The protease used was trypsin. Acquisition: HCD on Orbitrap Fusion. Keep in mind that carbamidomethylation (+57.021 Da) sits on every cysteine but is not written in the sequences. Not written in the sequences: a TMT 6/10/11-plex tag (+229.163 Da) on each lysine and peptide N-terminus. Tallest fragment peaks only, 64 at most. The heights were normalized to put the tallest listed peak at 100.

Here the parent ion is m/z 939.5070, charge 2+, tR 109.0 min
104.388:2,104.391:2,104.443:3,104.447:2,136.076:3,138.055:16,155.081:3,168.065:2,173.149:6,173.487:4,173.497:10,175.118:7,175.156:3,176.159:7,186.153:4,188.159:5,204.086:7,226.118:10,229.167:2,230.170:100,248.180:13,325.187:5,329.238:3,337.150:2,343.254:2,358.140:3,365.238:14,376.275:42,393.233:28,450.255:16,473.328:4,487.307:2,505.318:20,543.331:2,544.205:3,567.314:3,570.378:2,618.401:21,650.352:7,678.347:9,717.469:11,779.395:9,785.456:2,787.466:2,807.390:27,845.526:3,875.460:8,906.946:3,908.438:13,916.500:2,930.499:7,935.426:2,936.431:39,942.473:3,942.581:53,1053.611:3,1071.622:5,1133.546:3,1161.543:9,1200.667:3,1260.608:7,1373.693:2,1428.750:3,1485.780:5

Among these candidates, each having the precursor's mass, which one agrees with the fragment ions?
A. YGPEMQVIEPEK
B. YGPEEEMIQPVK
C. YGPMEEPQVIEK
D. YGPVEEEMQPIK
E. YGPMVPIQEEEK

C - YGPMEEPQVIEK. Matched b and y ions by option: 9 for A, 5 for B, 18 for C, 6 for D and 9 for E.

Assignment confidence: 99%
Peaks accounted for: 376.275 is y(1), 505.318 is y(2), 618.401 is y(3), 717.469 is y(4), 845.526 is y(5), 942.581 is y(6), 1071.622 is y(7), 1200.667 is y(8), 1428.750 is y(10), 1485.780 is y(11), 393.233 is b(1), 450.255 is b(2), 678.347 is b(4), 807.390 is b(5), 936.431 is b(6), 1161.543 is b(8), 1260.608 is b(9), 1373.693 is b(10), 487.307 is y(2)-H2O, 1053.611 is y(7)-H2O, 365.238 is a(1), 650.352 is a(4), 779.395 is a(5), 908.438 is a(6), 1133.546 is a(8), 930.499 is precursor-H2O^2+, 155.081 is internal GP, 226.118 is internal PQ, 325.187 is internal PQV, 358.140 is internal PME, 567.314 is internal PQVIE, 136.076 is immonium Y, 230.170 is whole tag